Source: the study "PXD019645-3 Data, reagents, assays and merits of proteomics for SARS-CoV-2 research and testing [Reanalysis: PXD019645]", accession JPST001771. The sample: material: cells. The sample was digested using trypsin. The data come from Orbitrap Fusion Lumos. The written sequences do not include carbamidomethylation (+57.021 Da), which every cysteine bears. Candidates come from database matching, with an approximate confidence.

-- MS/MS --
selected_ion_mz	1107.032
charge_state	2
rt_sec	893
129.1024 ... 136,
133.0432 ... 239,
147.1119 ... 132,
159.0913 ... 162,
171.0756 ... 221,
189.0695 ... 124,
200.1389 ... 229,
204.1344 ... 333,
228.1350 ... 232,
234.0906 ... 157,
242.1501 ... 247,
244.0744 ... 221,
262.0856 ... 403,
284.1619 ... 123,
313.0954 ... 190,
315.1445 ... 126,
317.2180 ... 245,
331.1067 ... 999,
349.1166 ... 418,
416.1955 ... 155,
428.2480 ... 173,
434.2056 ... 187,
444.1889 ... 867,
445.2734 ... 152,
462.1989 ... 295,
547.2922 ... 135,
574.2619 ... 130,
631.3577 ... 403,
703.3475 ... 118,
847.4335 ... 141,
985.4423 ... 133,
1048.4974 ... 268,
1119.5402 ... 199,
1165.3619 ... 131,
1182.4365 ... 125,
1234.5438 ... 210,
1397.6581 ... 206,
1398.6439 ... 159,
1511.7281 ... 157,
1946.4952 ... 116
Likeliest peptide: CTSLLQLYDASNSEWQLGK
Estimated probability: 99%
Modified residues: only the fixed ones; Monoisotopic mass: 2212.0470 Da; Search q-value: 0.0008; Precursor neutral mass: 2212.049 Da; Stretches of unproven order: C1-T2, L5-Q6, Y8-D9, S11-N12, S13-E14
Interpreted peaks:
y1-H2O: 129.1024
a1: 133.0432
y1: 147.1119
W immonium: 159.0913
y2: 204.1344
a2: 234.0906
int LQ: 242.1501
b2-H2O: 244.0744
b2: 262.0856
int WQ: 315.1445
y3: 317.2180
b3-H2O: 331.1067
b3: 349.1166
y4-NH3: 428.2480
a4: 434.2056
b4-H2O: 444.1889
y4: 445.2734
b4: 462.1989
y5: 631.3577
b6: 703.3475
y7: 847.4335
y9: 1048.4974
y10: 1119.5402
y12: 1397.6581